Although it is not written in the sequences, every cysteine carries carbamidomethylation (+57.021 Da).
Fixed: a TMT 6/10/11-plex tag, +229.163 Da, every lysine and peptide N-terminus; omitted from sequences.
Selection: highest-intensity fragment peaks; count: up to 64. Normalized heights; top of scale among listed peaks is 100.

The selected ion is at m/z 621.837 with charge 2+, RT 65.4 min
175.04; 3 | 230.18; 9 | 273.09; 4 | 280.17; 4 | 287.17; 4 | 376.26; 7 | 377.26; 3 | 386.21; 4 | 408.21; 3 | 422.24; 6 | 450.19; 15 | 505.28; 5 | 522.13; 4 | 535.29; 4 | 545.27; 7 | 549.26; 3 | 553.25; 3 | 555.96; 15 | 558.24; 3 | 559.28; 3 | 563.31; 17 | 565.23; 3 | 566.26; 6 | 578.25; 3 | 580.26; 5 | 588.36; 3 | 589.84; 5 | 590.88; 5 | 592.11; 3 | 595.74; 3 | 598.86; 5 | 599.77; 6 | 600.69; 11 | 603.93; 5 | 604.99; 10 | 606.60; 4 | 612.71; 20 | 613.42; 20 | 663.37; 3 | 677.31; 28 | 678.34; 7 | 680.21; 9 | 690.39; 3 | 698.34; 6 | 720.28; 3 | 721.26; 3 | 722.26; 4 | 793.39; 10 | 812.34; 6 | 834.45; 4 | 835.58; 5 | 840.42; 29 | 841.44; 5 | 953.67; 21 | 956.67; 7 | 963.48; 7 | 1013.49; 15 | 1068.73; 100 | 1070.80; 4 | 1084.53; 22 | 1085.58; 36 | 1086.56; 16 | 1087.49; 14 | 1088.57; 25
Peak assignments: y1 175.04 | y4 566.26 | y5 680.21 | y6 793.39 | b1 287.17 | b2 450.19 | b3 563.31 | b4 677.31 | b5 840.42 | b7 1068.73 | y2-NH3 273.09 | y3-NH3 386.21 | y4-NH3 549.26 | y5-NH3 663.37 | b3-H2O 545.27 | a2 422.24 | a3 535.29 | p-H2O(2+) 612.71 | b4 M+1 678.34 | b5 M+1 841.44
Potential peptides:
1) GYINYLDR (very high)
Elemental formula: C54[13C]4H88N13[15N]O16 | Theoretical neutral mass: 1241.6607 Da | Intensity explained: 45% | Cleavages seen: 6 of 7 | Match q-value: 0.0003 | From protein: WD repeat-containing protein 1 (WDR1, O75083) | Species: Homo sapiens | Measured neutral mass: 1241.659 Da | Specificity: one end was not made by the enzyme

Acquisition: The biological material was derived from Homo sapiens. Recorded for this sample: material: bronchoalveolar lavage fluid supernatant; mixed groups: active TB pretreatment and end of treatment in one TMT set; extract: albumin and IgG depleted, C18 StageTip fractionated peptides; fraction: fraction 4. The digestion used trypsin. Instrument = Orbitrap Fusion Lumos; fragmentation = CID. Low-resolution MS/MS; allow 0.5 m/z on fragment masses.